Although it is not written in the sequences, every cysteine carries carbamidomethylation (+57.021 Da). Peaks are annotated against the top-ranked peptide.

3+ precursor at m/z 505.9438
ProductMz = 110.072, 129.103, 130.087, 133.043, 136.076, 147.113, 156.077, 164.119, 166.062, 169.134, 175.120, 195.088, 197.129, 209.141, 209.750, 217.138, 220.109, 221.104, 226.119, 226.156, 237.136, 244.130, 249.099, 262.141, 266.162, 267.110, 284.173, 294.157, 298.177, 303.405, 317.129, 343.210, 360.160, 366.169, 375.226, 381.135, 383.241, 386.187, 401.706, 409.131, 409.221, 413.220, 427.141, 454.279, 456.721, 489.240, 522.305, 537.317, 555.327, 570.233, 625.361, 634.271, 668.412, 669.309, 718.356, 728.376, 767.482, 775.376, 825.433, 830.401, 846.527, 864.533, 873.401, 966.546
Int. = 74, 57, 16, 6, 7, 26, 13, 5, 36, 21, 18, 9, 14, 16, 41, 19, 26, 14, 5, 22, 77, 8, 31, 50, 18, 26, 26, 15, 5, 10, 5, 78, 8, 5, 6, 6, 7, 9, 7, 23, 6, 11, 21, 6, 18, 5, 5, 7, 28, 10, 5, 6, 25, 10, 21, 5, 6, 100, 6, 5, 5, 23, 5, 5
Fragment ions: H immonium = 110.072, y1-H2O = 129.103, y1-NH3 = 130.087, C(cam) immonium = 133.043, y1 = 147.113, b2-H2O = 249.099, y2-H2O = 266.162, b2 = 267.110, y2 = 284.173, b6-H2O++ = 366.169, y3 = 383.241, internal-CPK = 386.187, b3-H2O = 409.131, internal-TAVH = 409.221, b3 = 427.141, y4 = 454.279, y5-H2O = 537.317, y5 = 555.327, y11++ = 625.361, y6 = 668.412, y7 = 767.482, b7-H2O = 830.401, y8-H2O = 846.527, y8 = 864.533
Call: EHCPKPVITAVHK
Confidence: confident, 99%
Could also be: none
Mods: only the fixed ones
Chemical formula: C67H110N20O18S
Theoretical neutral mass: 1514.8028 Da
Intensity explained: 38%
Backbone bonds with an ion: 10 of 12
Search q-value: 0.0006
Organism: Drosophila melanogaster
Neutral mass: 1514.810 Da
Order not shown by the fragments: E1-H2, P4-K5

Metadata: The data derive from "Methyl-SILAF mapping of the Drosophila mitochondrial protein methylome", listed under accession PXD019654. The material is from Drosophila melanogaster. Protease for the digest: trypsin. Ion dissociation was performed by HCD.